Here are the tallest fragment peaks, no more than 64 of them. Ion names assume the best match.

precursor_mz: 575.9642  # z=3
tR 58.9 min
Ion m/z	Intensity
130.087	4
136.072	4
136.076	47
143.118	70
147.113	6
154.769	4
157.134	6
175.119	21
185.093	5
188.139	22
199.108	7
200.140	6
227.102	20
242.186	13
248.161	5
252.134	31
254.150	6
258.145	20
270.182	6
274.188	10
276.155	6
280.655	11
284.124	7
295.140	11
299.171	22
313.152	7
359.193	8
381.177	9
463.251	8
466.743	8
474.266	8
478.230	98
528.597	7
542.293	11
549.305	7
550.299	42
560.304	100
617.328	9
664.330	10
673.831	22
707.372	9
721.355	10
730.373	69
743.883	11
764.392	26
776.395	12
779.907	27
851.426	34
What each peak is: {"147.113": "y1 +K", "248.161": "y2 +T", "463.251": "y4 +SQ", "560.304": "y5 +P", "280.655": "y5++", "707.372": "y6 +F", "764.392": "y7 +G", "851.426": "y8 +S", "299.171": "b2 +(+57.02)-LQ", "550.299": "b5 +PPG", "776.395": "b7 +PE", "130.087": "y1-NH3", "359.193": "y3-NH3", "542.293": "y5-H2O", "466.743": "y9-H2O++", "143.118": "a1", "185.093": "internal-PS", "199.108": "internal-PE-CO", "227.102": "internal-PE", "252.134": "internal-PPG", "284.124": "internal-GPE", "295.140": "internal-PSQ-H2O", "313.152": "internal-PSQ", "381.177": "internal-PGPE", "478.230": "internal-PPGPE"}
Shortlist:
1. (+57.02)-LQPPGPEVSGFPSQTK (moderate, 75%)
Precursor neutral mass: 1724.871 Da

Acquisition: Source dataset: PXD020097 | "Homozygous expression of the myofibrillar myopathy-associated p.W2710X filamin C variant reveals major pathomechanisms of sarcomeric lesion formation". Species sampled: Mus musculus. Digestion enzyme: trypsin. Acquisition was done on Q Exactive.